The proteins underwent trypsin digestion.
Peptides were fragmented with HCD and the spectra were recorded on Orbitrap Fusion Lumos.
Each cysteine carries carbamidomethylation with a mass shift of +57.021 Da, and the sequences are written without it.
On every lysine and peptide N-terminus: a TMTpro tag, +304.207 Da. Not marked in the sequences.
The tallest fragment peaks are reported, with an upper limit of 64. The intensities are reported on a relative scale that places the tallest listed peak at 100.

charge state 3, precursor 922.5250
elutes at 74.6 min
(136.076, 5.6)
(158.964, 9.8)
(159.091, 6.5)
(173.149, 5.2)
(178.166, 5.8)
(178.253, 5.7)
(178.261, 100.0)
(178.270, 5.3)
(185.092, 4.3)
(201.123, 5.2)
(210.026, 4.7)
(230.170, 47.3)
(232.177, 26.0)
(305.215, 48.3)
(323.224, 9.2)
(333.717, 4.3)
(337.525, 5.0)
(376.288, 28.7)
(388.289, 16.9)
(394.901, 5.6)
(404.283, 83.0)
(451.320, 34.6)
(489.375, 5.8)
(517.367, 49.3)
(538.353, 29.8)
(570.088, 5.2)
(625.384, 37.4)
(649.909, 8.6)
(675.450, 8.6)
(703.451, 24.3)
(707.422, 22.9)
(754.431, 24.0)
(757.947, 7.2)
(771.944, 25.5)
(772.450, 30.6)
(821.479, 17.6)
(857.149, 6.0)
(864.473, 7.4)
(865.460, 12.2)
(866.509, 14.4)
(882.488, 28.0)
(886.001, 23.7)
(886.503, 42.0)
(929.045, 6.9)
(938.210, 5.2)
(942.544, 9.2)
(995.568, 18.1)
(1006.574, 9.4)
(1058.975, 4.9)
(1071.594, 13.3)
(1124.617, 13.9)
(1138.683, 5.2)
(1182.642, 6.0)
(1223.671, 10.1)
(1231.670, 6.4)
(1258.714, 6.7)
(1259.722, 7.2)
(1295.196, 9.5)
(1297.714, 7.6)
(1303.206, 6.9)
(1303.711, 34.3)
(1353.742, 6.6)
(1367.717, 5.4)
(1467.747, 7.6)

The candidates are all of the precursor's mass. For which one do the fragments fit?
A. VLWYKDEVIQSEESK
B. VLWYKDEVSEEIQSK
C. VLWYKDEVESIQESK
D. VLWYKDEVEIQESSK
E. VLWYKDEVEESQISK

D, namely VLWYKDEVEIQESSK. Matched b and y ions: 13 for A, 13 for B, 15 for C, 20 for D and 15 for E.

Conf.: near certain
Matched peaks: y1 +K 451.320 | y2 +S 538.353 | y3 +S 625.384 | y4 +E 754.431 | y5 +Q 882.488 | y6 +I 995.568 | y7 +E 1124.617 | y8 +V 1223.671 | y10 +DE 1467.747 | b1 +V 404.283 | b2 +L 517.367 | b3 +W 703.451 | b4 +Y 866.509 | b5++ +K 649.909 | b6++ +D 707.422 | b7++ +E 771.944 | b8++ +V 821.479 | b9++ +E 886.001 | b10++ +I 942.544 | b11++ +Q 1006.574 | y5-H2O 864.473 | y5-NH3 865.460 | a1 376.288 | a2 489.375 | a3 675.450 | immonium Y 136.076 | immonium W 159.091 | whole tag 305.215 | b7++ M+1 772.450 | b9++ M+1 886.503